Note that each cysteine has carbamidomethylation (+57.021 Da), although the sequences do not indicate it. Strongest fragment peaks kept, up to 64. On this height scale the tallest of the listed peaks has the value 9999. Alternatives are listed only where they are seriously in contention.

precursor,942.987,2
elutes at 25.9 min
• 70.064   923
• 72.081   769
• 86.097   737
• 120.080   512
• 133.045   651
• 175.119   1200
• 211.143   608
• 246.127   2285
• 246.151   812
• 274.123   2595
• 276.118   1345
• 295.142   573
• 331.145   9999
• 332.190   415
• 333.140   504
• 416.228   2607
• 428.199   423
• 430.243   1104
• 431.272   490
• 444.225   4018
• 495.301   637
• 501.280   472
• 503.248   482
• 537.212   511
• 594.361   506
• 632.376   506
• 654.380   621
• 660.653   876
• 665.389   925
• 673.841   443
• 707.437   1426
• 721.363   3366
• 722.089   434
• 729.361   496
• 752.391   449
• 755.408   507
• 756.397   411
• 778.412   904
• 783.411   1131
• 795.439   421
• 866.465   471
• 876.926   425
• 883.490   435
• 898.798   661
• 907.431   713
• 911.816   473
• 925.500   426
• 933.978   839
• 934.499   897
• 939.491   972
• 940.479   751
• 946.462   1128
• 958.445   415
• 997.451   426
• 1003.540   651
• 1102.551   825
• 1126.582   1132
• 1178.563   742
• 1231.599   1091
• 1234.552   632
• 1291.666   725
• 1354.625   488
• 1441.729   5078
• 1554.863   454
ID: CLGLPLEYGSYTTALAR
Estimated confidence: almost certain, 99%
Mods: only the fixed ones
Monoisotopic mass: 1883.9451 Da
Bond coverage: 11 of 16
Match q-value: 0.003
Measured neutral mass: 1883.959 Da
Specificity: one end was not made by the enzyme
Assignments: 331.145 b(3), 1441.729 y(13), 444.225 b(4), 721.363 y(13)++, 274.123 b(2), 246.127 a(2), 175.119 y(1), 783.411 b(7), 946.462 b(8), 1231.599 y(11), 939.491 y(9), 70.064 imm. P, 778.412 y(7)-NH3, 933.978 parent-H2O++, 1102.551 y(10), 246.151 y(2), 86.097 imm. L/I, 133.045 a(1), 211.143 LP internal, 632.376 y(6), 1354.625 b(12), 503.248 PLEY internal, 795.439 y(7)

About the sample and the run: The enzyme used for digestion was trypsin. These are CID spectra.